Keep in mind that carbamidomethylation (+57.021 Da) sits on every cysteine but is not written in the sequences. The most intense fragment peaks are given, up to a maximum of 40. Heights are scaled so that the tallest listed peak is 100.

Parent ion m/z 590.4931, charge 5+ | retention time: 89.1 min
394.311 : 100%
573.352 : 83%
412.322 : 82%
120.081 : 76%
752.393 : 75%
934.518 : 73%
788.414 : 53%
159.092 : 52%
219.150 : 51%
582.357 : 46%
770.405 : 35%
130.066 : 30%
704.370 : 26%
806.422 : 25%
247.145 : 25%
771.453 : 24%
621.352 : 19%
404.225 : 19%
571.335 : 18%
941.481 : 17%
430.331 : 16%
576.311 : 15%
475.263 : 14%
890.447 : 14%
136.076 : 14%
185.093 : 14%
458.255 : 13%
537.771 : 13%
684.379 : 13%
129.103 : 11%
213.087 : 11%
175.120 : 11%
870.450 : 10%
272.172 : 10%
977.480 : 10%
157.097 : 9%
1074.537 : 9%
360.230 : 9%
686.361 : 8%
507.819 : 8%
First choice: KLQQADWAPDFGPSSFVPSWGATATGAR
ID confidence: 90%
Modifications: none
Molecular formula: C134H194N36O40
Monoisotopic mass: 2947.4253 Da
Mass error: +1.3 ppm
Bonds covered: 10 of 27
Measured neutral mass: 2947.429 Da
Fragment ions:
394.311 : 100% <unassigned>
573.352 : 83% <unassigned>
412.322 : 82% <unassigned>
120.081 : 76% <immonium F>
752.393 : 75% <unassigned>
934.518 : 73% <unassigned>
788.414 : 53% <unassigned>
159.092 : 52% <immonium W>
219.150 : 51% <unassigned>
582.357 : 46% <unassigned>
770.405 : 35% <unassigned>
130.066 : 30% <unassigned>
704.370 : 26% <y8>
806.422 : 25% <unassigned>
247.145 : 25% <unassigned>
771.453 : 24% <unassigned>
621.352 : 19% <unassigned>
404.225 : 19% <y4>
571.335 : 18% <unassigned>
941.481 : 17% <b8>
430.331 : 16% <unassigned>
576.311 : 15% <y6>
475.263 : 14% <y5>
890.447 : 14% <y9>
136.076 : 14% <unassigned>
185.093 : 14% <unassigned>
458.255 : 13% <unassigned>
537.771 : 13% <y11^2>
684.379 : 13% <unassigned>
129.103 : 11% <unassigned>
213.087 : 11% <unassigned>
175.120 : 11% <y1>
870.450 : 10% <b7>
272.172 : 10% <unassigned>
977.480 : 10% <y10>
157.097 : 9% <unassigned>
1074.537 : 9% <y11>
360.230 : 9% <unassigned>
686.361 : 8% <y8-H2O>
507.819 : 8% <unassigned>
Further peaks fit a co-eluting peptide: FVYSLLWPR [z=2] - 247.145: b2, 272.172: y2, 458.255: y3, 571.335: y4, 771.453: y6, 934.518: y7

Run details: Taxon: Homo sapiens. Protease used: trypsin. Fragmentation used: HCD.